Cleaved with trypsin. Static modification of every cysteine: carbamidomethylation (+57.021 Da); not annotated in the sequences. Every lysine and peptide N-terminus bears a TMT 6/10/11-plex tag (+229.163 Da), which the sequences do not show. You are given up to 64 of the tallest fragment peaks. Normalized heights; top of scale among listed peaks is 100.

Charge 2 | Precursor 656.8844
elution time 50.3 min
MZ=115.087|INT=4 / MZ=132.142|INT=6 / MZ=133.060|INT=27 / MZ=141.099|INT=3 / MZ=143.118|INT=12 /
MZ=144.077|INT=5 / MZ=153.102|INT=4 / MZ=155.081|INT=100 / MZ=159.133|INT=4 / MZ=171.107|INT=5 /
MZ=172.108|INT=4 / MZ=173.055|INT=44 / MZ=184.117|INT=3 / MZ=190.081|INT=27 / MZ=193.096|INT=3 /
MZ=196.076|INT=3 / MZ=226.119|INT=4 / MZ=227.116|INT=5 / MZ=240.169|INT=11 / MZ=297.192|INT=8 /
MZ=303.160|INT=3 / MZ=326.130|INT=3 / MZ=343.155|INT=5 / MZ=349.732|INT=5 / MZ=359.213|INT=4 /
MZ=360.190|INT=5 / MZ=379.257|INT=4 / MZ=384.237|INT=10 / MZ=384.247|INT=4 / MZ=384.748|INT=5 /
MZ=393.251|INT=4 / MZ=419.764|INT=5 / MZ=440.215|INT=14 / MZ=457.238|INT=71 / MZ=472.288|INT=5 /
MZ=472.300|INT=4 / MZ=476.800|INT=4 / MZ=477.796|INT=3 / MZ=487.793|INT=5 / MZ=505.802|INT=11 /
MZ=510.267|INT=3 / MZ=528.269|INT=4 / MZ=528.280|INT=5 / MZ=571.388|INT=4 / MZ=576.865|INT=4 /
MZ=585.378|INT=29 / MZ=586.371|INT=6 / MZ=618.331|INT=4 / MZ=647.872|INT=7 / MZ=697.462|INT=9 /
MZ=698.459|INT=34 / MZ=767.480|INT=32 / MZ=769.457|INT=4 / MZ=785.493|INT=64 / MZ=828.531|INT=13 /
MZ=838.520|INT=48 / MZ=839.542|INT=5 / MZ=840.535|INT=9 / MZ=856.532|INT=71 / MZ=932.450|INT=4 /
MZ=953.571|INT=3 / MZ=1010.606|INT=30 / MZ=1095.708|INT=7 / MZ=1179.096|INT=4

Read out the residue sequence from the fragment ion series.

The 2+ precursor at m/z 656.8844 corresponds to a neutral mass of 1311.754 Da.

y ladder (C-terminus first), start = water + proton (19.018):
y1 133.060: +114.042 = N
y2 190.081: +57.021 = G
y3 303.160: +113.079 = L/I
y4 360.190: +57.030 = G
y5 457.238: +97.048 = P
y6 528.280: +71.042 = A
The whole peptide (MH+) lies 784.48 above the last y ion, matching a gap of unknown composition

b ladder, read from the N-terminal end, beginning with a proton (1.007):
b1 359.213: +358.206 = E with the terminal +229.16
b2 472.300: +113.087 = L/I
b3 585.378: +113.078 = L/I
b4 698.459: +113.081 = L/I
b5 785.493: +87.034 = S
b6 856.532: +71.039 = A
b7 953.571: +97.039 = P
b8 1010.606: +57.035 = G
From the last b ion up to MH+ less water: 284.14 = a gap that fits F + H, or Q + R (order open)

The peptide that matches is ELLLSAPGLGN, with a calculated mass of 1311.760 Da. The steps do not tell L from I, so the letters chosen there are not shown by the ladders.

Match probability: 99%
Assigned peaks: internal PG 155.081; b_6 856.532; y_5 457.238; b_5 785.493; b_6-18 838.520; y_2-17 173.055; b_4 698.459; b_5-18 767.480; b_8 1010.606; b_3 585.378; y_1 133.060; y_2 190.081; y_5-17 440.215; a_6 828.531; prec-18(2+) 647.872; y_4 360.190; y_6 528.280; y_4-17 343.155; b_2 472.300; b_1 359.213; internal APG 226.119; y_3 303.160; b_7 953.571